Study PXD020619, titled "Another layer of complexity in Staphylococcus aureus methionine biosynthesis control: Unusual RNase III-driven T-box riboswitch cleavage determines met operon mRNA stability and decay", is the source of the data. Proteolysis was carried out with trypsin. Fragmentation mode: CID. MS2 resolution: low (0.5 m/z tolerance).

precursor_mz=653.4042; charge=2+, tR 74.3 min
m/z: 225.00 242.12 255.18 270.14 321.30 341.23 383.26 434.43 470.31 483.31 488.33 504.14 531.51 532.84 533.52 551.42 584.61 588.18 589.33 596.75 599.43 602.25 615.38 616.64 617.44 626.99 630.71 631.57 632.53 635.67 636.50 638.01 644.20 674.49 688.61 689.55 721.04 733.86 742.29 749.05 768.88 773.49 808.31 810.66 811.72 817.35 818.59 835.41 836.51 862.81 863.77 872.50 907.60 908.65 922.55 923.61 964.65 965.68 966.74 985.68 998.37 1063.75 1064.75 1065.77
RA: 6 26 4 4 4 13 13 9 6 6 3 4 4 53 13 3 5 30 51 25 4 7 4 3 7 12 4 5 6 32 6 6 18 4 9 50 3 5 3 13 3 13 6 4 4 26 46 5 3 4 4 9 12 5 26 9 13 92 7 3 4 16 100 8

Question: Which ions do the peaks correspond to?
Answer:
m/z 321.30: y2 +K[+8.0142]R[+10.0083]
m/z 434.43: y3 +I
m/z 533.52: y4 +V
m/z 632.53: y5 +V
m/z 689.55: y6 +G
m/z 818.59: y7 +E
m/z 965.68: y8 +F
m/z 1064.75: y9 +V
m/z 532.84: y9++
m/z 242.12: b2 +IQ
m/z 341.23: b3 +V
m/z 488.33: b4 +F
m/z 617.44: b5 +E
m/z 674.49: b6 +G
m/z 773.49: b7 +V
m/z 872.50: b8 +V
m/z 985.68: b9 +I
m/z 470.31: b4-H2O
m/z 599.43: b5-H2O
m/z 966.74: y8 M+1
m/z 1065.77: y9 M+1

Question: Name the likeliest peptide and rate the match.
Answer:
- IQVFEGVVIK[+8.0142]R[+10.0083] (prob. 99%)